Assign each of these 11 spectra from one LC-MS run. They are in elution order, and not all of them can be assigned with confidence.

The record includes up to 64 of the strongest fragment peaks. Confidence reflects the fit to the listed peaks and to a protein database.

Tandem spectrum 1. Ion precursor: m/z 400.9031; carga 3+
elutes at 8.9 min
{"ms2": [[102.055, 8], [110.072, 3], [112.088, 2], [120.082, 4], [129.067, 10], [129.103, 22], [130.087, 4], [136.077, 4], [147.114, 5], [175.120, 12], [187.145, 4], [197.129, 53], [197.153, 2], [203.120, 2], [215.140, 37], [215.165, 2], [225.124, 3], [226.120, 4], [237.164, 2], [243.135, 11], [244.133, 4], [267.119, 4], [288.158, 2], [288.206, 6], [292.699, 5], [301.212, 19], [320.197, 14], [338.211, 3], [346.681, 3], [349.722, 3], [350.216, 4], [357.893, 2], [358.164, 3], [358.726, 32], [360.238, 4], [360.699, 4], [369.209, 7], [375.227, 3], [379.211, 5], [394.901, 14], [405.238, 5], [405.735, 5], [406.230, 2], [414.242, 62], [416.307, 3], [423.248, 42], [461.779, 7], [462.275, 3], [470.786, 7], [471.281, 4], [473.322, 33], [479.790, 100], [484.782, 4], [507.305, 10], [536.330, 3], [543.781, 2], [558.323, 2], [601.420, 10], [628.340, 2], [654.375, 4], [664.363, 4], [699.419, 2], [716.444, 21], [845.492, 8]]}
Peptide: EILEDKGKLR [0.99]
Calculated monoisotopic mass: 1199.6874 Da | Matched intensity: 69% | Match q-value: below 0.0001 | Neutral mass: 1199.687 Da | Order not shown by the fragments: G7-K8
What each peak is:
y8(2+)	479.79
y7-H2O(2+)	414.24
y7(2+)	423.25
a2	215.14
y4	473.32
y6(2+)	358.73
y6	716.44
y5(2+)	301.21
y8(3+)	320.20
precursor-H2O(3+)	394.90
y1	175.12
b2	243.14
y5	601.42
a1	102.06
y7	845.49
y8-H2O(2+)	470.79
y2	288.21
y5-NH3(2+)	292.70
y8-NH3(2+)	471.28
y6-NH3(2+)	350.22
b2-H2O	225.12
y6-H2O(2+)	349.72
b3-H2O	338.21
y9(2+)	536.33
internal LED	358.16
R-NH3 immonium	112.09
y9(3+)	357.89
y4(2+)	237.16
y6-NH3	699.42

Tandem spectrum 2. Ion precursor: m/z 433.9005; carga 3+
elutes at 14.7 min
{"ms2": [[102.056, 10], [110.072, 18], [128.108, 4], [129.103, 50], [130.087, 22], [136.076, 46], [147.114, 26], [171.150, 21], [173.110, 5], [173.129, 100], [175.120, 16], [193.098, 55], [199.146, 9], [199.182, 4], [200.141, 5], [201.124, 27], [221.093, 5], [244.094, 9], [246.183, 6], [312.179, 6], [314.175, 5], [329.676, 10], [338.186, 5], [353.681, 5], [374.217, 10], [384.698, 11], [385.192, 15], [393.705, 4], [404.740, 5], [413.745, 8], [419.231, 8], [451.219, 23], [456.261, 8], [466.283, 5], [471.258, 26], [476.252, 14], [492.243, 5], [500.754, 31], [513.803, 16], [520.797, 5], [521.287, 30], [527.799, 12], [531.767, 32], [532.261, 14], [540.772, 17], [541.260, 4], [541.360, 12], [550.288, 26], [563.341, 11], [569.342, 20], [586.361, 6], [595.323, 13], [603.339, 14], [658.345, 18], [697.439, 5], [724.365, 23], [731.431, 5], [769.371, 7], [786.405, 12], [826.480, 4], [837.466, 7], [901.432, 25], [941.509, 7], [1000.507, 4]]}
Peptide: SIVVDQHFAQR [0.99]
Calculated monoisotopic mass: 1298.6731 Da | Matched intensity: 39% | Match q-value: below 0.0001 | Neutral mass: 1298.680 Da | Order not shown by the fragments: S1-I2, A9-Q10
What each peak is:
a2	173.13
y8(2+)	500.75
y4	521.29
b2	201.12
y9(2+)	550.29
y7	901.43
y7(2+)	451.22
y5	658.35
H immonium	110.07
y1	175.12
y6-NH3(2+)	385.19
y6	786.41
y3	374.22
y5(2+)	329.68
y6-NH3	769.37
y8-NH3(2+)	492.24
internal VVD	314.18
y6(2+)	393.71
y8	1000.51
Probable second peptide in the scan: IREGLKEDIVK [z=3] - y1 147.11, y2 246.18, b4 456.26, b5 569.34, y5 603.34, b6 697.44, y6 731.43, b7 826.48, b8 941.51

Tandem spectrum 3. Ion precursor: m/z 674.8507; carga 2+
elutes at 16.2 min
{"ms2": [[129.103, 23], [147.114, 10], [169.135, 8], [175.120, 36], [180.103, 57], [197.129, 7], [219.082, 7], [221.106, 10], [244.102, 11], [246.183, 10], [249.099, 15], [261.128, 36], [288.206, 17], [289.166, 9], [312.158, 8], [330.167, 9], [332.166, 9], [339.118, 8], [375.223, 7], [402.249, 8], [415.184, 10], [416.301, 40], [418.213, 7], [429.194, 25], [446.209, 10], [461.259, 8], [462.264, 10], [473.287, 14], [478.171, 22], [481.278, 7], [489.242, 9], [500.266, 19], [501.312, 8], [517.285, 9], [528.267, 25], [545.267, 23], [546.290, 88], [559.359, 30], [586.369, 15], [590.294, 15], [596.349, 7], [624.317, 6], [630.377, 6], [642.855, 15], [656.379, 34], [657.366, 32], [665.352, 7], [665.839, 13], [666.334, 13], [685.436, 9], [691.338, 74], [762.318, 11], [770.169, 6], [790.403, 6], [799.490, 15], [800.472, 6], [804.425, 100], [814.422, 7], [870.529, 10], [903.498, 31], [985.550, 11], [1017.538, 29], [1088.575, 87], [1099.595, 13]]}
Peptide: LM(+15.99)ANVITTAGADR [0.99]
Calculated monoisotopic mass: 1347.6816 Da | Matched intensity: 42% | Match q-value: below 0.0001 | Neutral mass: 1347.687 Da | Order not shown by the fragments: L1-M2, G10-D12
What each peak is:
y8	804.43
y11	1088.58
y7	691.34
y1	175.12
b2	261.13
y9	903.50
y10	1017.54
y10-H2O(2+)	500.27
y6	590.29
precursor-CH4SO(2+)	642.86
precursor-NH3(2+)	666.33
precursor-H2O(2+)	665.84
b4	446.21
b3	332.17
y5	489.24
internal M(+15.99)A	219.08
b5-CH4SO	481.28
y4	418.21
b2-CH4SO	197.13

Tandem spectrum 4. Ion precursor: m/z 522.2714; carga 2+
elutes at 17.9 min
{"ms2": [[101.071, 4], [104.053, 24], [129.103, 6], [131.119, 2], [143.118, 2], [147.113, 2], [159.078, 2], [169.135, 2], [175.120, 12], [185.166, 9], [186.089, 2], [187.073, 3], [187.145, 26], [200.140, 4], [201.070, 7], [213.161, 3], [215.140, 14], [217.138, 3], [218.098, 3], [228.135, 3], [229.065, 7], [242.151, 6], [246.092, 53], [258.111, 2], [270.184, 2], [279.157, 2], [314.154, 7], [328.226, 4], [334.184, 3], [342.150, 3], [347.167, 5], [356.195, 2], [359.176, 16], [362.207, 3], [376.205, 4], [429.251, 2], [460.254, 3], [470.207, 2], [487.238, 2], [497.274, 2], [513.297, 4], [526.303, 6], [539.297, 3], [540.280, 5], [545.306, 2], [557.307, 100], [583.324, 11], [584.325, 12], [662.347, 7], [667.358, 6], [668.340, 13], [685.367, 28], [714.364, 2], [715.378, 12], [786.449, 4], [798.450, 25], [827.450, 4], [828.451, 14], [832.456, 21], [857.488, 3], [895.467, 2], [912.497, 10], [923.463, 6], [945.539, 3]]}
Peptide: MNIQPLGDR [0.99]
Calculated monoisotopic mass: 1042.5230 Da | Matched intensity: 61% | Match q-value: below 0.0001 | Neutral mass: 1042.528 Da | Order not shown by the fragments: G7-D8
What each peak is:
y5	557.31
b2	246.09
y6	685.37
y7	798.45
M immonium	104.05
b3	359.18
y6-NH3	668.34
y1	175.12
y8	912.50
b2-NH3	229.07
internal IQ	242.15
y6-H2O	667.36
y5-NH3	540.28
y3	347.17
Q immonium	101.07
internal NI-CO	200.14
internal NI	228.14
a2	218.10
y4	460.25
b3-NH3	342.15
y6-H2O(2+)	334.18
y5-H2O	539.30
y5(2+)	279.16
internal NIQ	356.20
y8-NH3	895.47
b4-NH3	470.21
b4	487.24
Probable second peptide in the scan: TILMGPPGAGK [z=2] - y1 147.11, b2 215.14, b3 328.23, y5 429.25, y6 526.30, y7 583.32, y8 714.36, y9 827.45

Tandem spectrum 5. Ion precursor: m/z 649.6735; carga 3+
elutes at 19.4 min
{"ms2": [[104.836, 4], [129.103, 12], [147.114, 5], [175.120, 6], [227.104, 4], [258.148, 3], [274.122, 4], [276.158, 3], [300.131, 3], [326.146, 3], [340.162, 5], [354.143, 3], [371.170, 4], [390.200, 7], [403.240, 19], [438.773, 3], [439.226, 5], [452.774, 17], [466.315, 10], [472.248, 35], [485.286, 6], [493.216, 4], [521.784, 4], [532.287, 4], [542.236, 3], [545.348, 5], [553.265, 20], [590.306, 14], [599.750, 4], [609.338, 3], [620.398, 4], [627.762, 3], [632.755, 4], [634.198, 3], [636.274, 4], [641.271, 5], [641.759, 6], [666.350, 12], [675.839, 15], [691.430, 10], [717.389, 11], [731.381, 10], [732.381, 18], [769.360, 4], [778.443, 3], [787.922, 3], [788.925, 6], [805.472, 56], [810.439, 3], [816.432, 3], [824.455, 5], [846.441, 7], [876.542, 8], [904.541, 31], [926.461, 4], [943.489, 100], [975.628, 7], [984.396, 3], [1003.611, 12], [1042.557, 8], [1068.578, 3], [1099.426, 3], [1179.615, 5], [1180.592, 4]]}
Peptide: AGGNAIIGNPEESKYGLTR [0.90]
Calculated monoisotopic mass: 1945.9858 Da | Matched intensity: 13% | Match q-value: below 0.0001 | Neutral mass: 1945.999 Da | Order not shown by the fragments: A1-N4, G8-N9, P10-K14, Y15-T18
What each peak is:
y13(2+)	732.38
y12(2+)	675.84
y10(2+)	590.31
y14(2+)	788.93
y1	175.12
y10	1179.62
b5	371.17
y5	609.34
b5-NH3	354.14
b4	300.13
Probable second peptide in the scan: RPVLPGANVVPEGDELKR [z=3] - b4 466.32, b7 691.43, y6 717.39, b8 805.47, y7 846.44, b9 904.54, y8 943.49, b10 1003.61, y9 1042.56

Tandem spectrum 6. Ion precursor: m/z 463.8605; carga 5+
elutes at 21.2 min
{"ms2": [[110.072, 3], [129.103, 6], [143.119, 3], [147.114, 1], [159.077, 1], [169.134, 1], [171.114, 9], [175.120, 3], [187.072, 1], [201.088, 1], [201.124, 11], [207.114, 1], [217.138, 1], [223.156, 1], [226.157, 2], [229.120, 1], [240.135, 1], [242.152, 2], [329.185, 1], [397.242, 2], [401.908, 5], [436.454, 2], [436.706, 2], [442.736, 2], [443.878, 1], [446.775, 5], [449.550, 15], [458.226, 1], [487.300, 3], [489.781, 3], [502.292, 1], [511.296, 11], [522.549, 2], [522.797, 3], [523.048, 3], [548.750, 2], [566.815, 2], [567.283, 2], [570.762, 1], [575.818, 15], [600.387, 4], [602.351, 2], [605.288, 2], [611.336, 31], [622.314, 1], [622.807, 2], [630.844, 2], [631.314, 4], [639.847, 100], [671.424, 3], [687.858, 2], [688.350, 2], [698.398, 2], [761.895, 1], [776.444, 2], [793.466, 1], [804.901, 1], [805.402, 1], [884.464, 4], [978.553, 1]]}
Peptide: DIGEALRNKDPKPLQHWAVK [0.60]
Neutral mass: 2314.266 Da
What each peak is:
a2	201.12
y1-H2O	129.10
y10(3+)	401.91
H immonium	110.07
y8(2+)	489.78
y10(2+)	602.35
y1	147.11
y8	978.55
b2	229.12

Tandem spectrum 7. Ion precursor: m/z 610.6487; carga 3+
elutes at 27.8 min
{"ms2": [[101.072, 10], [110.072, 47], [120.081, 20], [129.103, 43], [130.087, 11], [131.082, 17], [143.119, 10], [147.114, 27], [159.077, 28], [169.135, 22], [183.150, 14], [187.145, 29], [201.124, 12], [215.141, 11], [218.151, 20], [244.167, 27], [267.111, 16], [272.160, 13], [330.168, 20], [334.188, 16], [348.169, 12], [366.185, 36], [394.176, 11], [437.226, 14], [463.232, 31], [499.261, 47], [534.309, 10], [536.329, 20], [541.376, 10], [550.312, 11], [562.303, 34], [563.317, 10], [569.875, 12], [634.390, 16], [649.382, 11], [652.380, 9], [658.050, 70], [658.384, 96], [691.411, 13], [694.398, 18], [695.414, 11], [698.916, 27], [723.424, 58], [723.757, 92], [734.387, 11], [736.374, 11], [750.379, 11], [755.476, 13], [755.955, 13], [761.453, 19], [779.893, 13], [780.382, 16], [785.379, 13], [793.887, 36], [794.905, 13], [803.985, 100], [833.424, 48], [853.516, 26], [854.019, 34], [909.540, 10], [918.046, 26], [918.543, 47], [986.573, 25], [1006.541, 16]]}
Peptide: SRDIVFDERSFFSPK [0.90]
Calculated monoisotopic mass: 1828.9108 Da | Matched intensity: 18% | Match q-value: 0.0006 | Neutral mass: 1828.924 Da | Order not shown by the fragments: S1-D7, E8-F12
What each peak is:
b7	833.42
y8(2+)	499.26
y1-H2O	129.10
b13(2+)	793.89
y2	244.17
y1	147.11
F immonium	120.08
b13-NH3(2+)	785.38
y1-NH3	130.09
b12(2+)	750.38

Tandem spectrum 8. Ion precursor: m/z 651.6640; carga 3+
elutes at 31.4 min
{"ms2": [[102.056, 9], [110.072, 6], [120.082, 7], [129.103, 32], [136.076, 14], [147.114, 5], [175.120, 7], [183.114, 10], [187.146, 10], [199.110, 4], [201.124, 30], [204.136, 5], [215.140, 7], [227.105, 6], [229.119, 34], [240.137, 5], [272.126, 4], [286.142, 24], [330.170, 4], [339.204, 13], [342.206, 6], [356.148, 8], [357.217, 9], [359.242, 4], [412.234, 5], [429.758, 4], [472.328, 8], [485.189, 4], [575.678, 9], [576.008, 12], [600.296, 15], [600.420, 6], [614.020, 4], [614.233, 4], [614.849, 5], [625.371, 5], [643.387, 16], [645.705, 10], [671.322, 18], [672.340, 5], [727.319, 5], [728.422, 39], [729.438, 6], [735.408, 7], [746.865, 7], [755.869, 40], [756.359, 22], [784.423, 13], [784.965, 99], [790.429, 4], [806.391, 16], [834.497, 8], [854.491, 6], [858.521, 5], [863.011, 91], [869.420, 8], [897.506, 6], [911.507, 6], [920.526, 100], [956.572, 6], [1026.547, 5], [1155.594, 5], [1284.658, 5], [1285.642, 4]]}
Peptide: LDITPEEEELLAGMHQK [0.99]
Calculated monoisotopic mass: 1951.9561 Da | Matched intensity: 29% | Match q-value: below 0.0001 | Neutral mass: 1951.970 Da | Order not shown by the fragments: L1-D2, P5-E7, L11-A12, G13-M14, H15-Q16
What each peak is:
y13(2+)	755.87
b2	229.12
y1-H2O	129.10
a2	201.12
y14(2+)	806.39
y5	600.30
y7	784.42
E immonium	102.06
internal PEE	356.15
y13-H2O(2+)	746.87
H immonium	110.07
b3	342.21
y8	897.51
y1	147.11
y3	412.23
y9	1026.55
internal PEEEEL	727.32
y10	1155.59
internal DIT	330.17
internal PEEE	485.19
internal PEEEE	614.23
Probable second peptide in the scan: LDGVLNLRVDEEKLLAR [z=3] - y1 175.12, b3 286.14, y3 359.24, y4 472.33, y5 600.42

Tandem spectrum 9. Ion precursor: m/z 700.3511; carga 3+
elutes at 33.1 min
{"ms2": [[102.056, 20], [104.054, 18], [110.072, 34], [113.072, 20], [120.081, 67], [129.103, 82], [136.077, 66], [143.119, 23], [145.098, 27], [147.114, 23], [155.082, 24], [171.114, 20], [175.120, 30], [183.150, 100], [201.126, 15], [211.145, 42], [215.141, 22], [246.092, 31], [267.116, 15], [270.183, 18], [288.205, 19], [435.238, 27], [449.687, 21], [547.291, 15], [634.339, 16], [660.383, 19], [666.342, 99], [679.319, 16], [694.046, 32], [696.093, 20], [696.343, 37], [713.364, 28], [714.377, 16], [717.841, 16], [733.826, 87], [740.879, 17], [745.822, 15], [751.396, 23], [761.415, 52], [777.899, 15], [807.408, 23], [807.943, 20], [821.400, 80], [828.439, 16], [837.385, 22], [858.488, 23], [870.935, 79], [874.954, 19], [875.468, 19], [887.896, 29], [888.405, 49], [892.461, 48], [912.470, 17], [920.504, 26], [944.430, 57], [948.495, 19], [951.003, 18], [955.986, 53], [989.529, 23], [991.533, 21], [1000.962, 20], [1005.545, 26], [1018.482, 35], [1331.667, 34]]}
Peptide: GMGLVSEVFSDRIMSQTGGK [0.90]
Calculated monoisotopic mass: 2098.0187 Da | Matched intensity: 24% | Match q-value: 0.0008 | Neutral mass: 2098.031 Da | Order not shown by the fragments: G1-M2, S6-E7, V8-G19
What each peak is:
y1-H2O	129.10
y15(2+)	821.40
y16(2+)	870.94
F immonium	120.08
y18(2+)	955.99
b3	246.09
y13(2+)	713.36
y1	147.11
E immonium	102.06
M immonium	104.05
internal GLV	270.18

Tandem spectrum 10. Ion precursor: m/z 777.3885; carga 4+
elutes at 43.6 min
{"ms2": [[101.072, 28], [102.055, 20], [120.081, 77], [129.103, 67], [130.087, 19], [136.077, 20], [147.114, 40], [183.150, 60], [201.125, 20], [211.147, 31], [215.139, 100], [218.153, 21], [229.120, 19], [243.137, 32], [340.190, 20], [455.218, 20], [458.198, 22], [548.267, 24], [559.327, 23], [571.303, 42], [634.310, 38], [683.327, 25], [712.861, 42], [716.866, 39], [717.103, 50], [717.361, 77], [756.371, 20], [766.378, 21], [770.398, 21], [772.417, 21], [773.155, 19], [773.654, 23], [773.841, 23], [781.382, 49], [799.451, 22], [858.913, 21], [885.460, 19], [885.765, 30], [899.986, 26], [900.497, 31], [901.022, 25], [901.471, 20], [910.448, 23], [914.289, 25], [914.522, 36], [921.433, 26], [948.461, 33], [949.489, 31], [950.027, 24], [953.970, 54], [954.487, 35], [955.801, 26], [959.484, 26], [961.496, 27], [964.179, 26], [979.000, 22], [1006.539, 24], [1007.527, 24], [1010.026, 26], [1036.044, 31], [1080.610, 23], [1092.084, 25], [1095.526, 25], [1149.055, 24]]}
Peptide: EIPLEDIDYIVMNHVEGDHSGALPALMK [0.90]
Calculated monoisotopic mass: 3105.5151 Da | Matched intensity: 30% | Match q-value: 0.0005 | Neutral mass: 3105.525 Da | Order not shown by the fragments: E1-I2, L4-I7, D8-Y9, I10-N13, V15-L23, P24-M27
What each peak is:
a2	215.14
y1-H2O	129.10
y15(2+)	781.38
y14(2+)	712.86
y1	147.11
b2	243.14
y19(2+)	1010.03
internal PLEDID	683.33
y21(2+)	1149.06
y10-NH3	1007.53
y10-H2O	1006.54
y5	559.33
y21(3+)	766.38
Y immonium	136.08
internal PLED	455.22
b3	340.19
a1	102.06
y1-NH3	130.09

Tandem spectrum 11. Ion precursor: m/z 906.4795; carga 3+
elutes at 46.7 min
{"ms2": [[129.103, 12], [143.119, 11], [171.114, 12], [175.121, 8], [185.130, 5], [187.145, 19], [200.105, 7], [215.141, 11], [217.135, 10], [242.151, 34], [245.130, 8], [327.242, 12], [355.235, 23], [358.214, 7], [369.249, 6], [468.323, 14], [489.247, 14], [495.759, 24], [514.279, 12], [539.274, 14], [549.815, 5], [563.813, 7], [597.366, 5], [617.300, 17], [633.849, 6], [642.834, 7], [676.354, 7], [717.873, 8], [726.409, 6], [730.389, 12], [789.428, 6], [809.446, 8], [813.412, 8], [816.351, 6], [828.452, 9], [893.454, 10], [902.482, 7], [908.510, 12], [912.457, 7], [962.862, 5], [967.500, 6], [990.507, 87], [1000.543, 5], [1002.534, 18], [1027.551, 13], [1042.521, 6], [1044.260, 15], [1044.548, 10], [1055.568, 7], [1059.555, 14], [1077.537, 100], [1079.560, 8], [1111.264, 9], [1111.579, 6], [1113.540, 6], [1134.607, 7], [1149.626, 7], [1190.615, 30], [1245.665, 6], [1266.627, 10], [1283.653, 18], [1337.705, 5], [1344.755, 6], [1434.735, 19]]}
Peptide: AVALIEETVENNPFISPYLQAQDR [0.90]
Calculated monoisotopic mass: 2716.3708 Da | Matched intensity: 65% | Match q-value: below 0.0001 | Neutral mass: 2716.417 Da | Order not shown by the fragments: A1-V2, T8-E10, A21-D23
What each peak is:
y9	1077.54
y8	990.51
b3	242.15
y10	1190.62
y8(2+)	495.76
b4	355.24
y12	1434.74
b12	1283.65
y5	617.30
b5	468.32
y9(2+)	539.27
y4	489.25
a4	327.24
b9-H2O	908.51
b2	171.11
y6	730.39
a2	143.12
y7	893.45
b12-NH3	1266.63
y1	175.12
y12(2+)	717.87
b8-H2O	809.45
y4(2+)	245.13
internal QA	200.11
internal PFI	358.21
b10	1055.57
b7	726.41
y11	1337.71
internal AL	185.13
b6	597.37

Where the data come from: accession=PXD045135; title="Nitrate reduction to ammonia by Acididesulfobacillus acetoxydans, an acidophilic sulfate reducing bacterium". Sample: Acididesulfobacillus acetoxydans. Recorded for this sample: strain: DSM 29876; material: cells; medium: anoxic basal medium with glycerol and yeast extract; time: mid-exponential phase; treatment: nitrate as electron acceptor (20 mM nitrate). Digestion was done with trypsin. Spectra from Orbitrap Exploris 480, fragmentation method HCD.